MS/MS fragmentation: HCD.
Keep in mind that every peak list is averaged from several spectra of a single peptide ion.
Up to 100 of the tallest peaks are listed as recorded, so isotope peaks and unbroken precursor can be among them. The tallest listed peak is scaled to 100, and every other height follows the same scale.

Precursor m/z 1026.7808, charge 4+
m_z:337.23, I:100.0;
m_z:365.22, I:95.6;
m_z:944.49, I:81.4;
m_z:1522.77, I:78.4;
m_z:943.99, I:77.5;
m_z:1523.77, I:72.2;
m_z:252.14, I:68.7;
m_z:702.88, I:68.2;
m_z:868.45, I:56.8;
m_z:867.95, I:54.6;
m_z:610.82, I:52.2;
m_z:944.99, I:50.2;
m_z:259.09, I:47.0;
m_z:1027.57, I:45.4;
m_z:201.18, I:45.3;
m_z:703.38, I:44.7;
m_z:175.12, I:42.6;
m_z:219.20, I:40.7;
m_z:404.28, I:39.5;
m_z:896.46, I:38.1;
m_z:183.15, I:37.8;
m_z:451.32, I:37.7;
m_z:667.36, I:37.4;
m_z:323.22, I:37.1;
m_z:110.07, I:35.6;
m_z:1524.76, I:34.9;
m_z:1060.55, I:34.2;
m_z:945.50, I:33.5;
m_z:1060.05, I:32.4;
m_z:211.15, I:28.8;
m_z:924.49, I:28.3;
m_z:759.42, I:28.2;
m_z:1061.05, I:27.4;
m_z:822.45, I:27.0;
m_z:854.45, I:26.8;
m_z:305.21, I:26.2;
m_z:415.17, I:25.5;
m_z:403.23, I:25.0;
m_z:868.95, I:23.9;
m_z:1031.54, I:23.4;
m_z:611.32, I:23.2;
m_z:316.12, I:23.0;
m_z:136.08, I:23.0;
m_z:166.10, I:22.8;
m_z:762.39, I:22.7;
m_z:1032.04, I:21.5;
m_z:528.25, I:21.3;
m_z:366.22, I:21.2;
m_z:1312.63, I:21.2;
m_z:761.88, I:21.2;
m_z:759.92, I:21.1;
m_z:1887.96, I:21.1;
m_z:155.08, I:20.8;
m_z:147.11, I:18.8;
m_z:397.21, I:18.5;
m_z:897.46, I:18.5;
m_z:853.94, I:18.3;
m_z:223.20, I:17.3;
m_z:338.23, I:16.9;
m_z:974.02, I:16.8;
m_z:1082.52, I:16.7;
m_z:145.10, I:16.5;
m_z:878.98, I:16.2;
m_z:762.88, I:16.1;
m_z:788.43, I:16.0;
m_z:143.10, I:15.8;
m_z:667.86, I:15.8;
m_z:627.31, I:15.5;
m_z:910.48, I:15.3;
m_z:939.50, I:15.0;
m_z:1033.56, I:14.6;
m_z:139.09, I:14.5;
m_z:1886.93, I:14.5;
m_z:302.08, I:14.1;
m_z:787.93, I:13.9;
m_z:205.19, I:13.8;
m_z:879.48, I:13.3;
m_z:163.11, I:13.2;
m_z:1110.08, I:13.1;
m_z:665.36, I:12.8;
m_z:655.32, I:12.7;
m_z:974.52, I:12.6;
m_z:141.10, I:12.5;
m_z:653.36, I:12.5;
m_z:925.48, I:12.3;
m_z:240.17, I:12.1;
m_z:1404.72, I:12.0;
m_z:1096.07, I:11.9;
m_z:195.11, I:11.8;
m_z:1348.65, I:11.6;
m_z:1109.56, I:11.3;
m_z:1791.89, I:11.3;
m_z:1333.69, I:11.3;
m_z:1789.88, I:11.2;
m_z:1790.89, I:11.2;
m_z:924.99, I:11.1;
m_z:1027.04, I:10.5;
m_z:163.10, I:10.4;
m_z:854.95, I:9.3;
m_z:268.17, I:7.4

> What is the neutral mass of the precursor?
Applying (m/z − 1.00728) × 4 yields 4103.094 Da.

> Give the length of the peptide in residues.
Its length is 36 residues.

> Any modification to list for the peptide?
Yep: an iTRAQ 8-plex tag on the N-terminus and carbamidomethylation on C14.

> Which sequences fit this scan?
[+304.2054]-VTTFGESHGLALGC[+57.0215]IVDGVPPGIPLTEADLQHDLDR
Assignment confidence: 99%

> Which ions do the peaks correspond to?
[(175.12, "y1 +R"), (403.23, "y3 +LD"), (655.32, "y5 +HD"), (896.46, "y7 +LQ"), (1082.52, "y9 +AD"), (1312.63, "y11 +TE"), (1522.77, "y13 +PL"), (761.88, "y13++"), (1789.88, "y16 +PGI"), (1886.93, "y17 +P"), (943.99, "y17++"), (404.28, "b1 +[+304.2054]-V"), (939.50, "b6"), (610.82, "b9++ +SHG"), (1333.69, "b10 +L"), (667.36, "b10++"), (1404.72, "b11 +A"), (702.88, "b11++"), (759.42, "b12++ +L"), (787.93, "b13++ +G"), (867.95, "b14++ +C[+57.0215]"), (924.49, "b15++ +I"), (974.02, "b16++ +V"), (1031.54, "b17++ +D"), (1060.05, "b18++ +G"), (1109.56, "b19++ +V"), (252.14, "PPG internal"), (268.17, "PGI internal"), (316.12, "EAD internal"), (365.22, "PPGI internal"), (110.07, "imm. H"), (305.21, "tag ion"), (366.22, "PPGI internal iso1"), (611.32, "b9++ iso1"), (667.86, "b10++ iso1"), (703.38, "b11++ iso1"), (759.92, "b12++ iso1"), (762.39, "y13++ iso1"), (762.88, "y13++ iso2"), (788.43, "b13++ iso1"), (868.45, "b14++ iso1"), (868.95, "b14++ iso2"), (897.46, "y7 iso1"), (924.99, "b15++ iso1"), (925.48, "b15++ iso2"), (944.49, "y17++ iso1"), (944.99, "y17++ iso2"), (945.50, "y17++ iso3"), (974.52, "b16++ iso1"), (1032.04, "b17++ iso1"), (1060.55, "b18++ iso1"), (1061.05, "b18++ iso2"), (1110.08, "b19++ iso1"), (1523.77, "y13 iso1"), (1524.76, "y13 iso2"), (1790.89, "y16 iso1"), (1791.89, "y16 iso2"), (1887.96, "y17 iso1")]

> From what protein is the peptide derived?
Chorismate synthase (aroC, P12008), residues 12 to 47.

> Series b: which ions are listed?
b1, b6, b9, b10, b11, b12, b13, b14, b15, b16, b17, b18 and b19.

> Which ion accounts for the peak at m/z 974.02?
Assignment for m/z 974.02: b16++, i.e. the first 16 residues (VTTFGESHGLALGCIV), charge 2+.

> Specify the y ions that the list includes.
y1, y3, y5, y7, y9, y11, y13, y16 and y17.